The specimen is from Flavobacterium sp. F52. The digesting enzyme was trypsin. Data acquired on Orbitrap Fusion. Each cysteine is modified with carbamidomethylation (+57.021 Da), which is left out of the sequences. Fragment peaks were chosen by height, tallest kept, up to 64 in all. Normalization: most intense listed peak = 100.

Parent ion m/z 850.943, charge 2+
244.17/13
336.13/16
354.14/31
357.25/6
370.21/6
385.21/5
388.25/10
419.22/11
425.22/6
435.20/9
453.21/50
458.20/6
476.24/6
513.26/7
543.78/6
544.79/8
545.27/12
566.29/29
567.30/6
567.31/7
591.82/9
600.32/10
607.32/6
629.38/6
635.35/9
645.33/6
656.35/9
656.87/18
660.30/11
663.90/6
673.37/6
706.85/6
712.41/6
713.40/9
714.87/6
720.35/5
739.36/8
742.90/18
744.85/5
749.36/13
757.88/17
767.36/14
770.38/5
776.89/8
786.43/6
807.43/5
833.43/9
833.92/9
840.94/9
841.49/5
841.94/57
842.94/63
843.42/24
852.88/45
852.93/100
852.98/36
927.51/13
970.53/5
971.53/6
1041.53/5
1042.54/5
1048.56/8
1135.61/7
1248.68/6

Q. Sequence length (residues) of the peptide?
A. It has 15 residues.

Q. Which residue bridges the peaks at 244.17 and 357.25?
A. The spacing of 113.08 matches leucine or isoleucine (L/I), whose residue mass is 113.08.

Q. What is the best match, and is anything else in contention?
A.
1. ESHVLSNLSVYDLPK (prob. 0.99)

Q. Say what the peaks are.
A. {"y2": 244.17, "b3-18": 336.13, "b3": 354.14, "y3": 357.25, "a4": 425.22, "b4-18": 435.20, "b4": 453.21, "b5": 566.29, "y5": 635.35, "b13-18(2+)": 720.35, "y13(2+)": 742.90, "b7-18": 749.36, "b7": 767.36, "y14(2+)": 786.43, "prec-18(2+)": 841.94, "y9": 1048.56, "y10": 1135.61, "y11": 1248.68}

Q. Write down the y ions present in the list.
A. y2, y3, y5, y9, y10, y11, y13 and y14.